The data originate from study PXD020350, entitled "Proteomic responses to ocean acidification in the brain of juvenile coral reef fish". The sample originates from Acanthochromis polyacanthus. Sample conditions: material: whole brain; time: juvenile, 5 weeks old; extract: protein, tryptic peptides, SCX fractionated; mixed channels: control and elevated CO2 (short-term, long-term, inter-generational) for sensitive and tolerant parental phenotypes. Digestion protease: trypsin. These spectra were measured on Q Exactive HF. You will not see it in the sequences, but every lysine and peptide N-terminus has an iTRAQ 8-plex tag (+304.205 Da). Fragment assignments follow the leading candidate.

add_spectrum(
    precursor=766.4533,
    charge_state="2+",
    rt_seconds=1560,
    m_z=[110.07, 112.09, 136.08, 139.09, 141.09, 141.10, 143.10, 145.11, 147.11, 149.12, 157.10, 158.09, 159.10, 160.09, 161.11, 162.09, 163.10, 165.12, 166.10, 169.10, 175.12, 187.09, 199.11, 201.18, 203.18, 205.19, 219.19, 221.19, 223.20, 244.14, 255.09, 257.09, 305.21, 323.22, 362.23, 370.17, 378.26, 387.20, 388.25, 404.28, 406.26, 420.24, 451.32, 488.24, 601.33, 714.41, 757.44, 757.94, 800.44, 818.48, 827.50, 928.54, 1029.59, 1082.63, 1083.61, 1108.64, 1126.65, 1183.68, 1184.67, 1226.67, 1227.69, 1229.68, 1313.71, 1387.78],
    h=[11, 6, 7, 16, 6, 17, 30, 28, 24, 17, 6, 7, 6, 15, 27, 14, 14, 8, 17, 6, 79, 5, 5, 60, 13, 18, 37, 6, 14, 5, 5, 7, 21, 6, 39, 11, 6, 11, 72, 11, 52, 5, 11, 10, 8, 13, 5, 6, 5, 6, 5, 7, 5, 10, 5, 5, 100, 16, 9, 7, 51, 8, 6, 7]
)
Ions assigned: 175.12 -> y1, 387.20 -> y3, 488.24 -> y4, 601.33 -> y5, 714.41 -> y6, 827.50 -> y7, 928.54 -> y8, 1029.59 -> y9, 1126.65 -> y10, 406.26 -> b1, 818.48 -> b5, 158.09 -> y1-17, 370.17 -> y3-17, 1108.64 -> y10-18, 378.26 -> a1, 757.94 -> precursor-17^2, 112.09 -> Imm-R-17, 305.21 -> tag ion
Ranked matches: {"TPTTILLTPDR": "confident, 99%"}
Modifications: only the fixed ones
Formula: C61[13C]7H118N17[15N]O21
Precursor error: -0.2 ppm
Matched intensity: 33%
Bond coverage: 9 of 10
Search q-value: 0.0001
Precursor neutral mass: 1530.892 Da
Order not fixed by the main ion series: P9-D10